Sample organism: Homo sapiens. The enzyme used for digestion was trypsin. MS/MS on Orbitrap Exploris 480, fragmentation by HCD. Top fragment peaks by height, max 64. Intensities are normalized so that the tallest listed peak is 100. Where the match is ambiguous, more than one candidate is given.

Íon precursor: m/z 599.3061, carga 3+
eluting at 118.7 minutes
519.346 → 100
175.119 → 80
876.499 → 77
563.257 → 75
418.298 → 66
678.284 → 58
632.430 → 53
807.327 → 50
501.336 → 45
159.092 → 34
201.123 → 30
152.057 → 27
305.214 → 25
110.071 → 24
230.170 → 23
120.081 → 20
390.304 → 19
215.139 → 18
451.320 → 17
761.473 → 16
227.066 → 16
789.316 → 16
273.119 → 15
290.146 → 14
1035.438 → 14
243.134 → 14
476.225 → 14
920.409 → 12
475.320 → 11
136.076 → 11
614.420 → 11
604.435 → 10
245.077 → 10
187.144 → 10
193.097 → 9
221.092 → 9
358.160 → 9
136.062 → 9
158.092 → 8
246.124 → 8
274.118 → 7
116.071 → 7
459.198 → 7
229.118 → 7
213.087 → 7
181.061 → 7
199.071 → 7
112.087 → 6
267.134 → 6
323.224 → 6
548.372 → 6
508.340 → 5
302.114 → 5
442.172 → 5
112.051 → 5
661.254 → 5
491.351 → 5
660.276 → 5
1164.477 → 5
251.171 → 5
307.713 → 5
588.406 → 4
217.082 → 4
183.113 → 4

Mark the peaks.
175.119 (y1), 290.146 (y2), 476.225 (y3), 563.257 (y4), 678.284 (y5), 807.327 (y6), 920.409 (y7), 1035.438 (y8), 1164.477 (y9), 418.298 (b1), 519.346 (b2), 632.430 (b3), 761.473 (b4), 876.499 (b5), 158.092 (y1-NH3), 273.119 (y2-NH3), 459.198 (y3-NH3), 660.276 (y5-H2O), 661.254 (y5-NH3), 789.316 (y6-H2O), 501.336 (b2-H2O), 614.420 (b3-H2O), 390.304 (a1), 491.351 (a2), 604.435 (a3), 187.144 (int TL-CO), 201.123 (int DL-CO), 215.139 (int TL), 217.082 (int ED-CO), 227.066 (int ED-H2O), 229.118 (int DL), 243.134 (int LE), 245.077 (int ED), 246.124 (int SW-CO), 274.118 (int SW), 302.114 (int WD), 358.160 (int LED), 112.087 (imm(R-NH3)), 159.092 (imm(W)), 305.214 (cleaved tag)

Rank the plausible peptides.
(tmtpro)-LTLEDLEDSWDR
Reliability: 0.99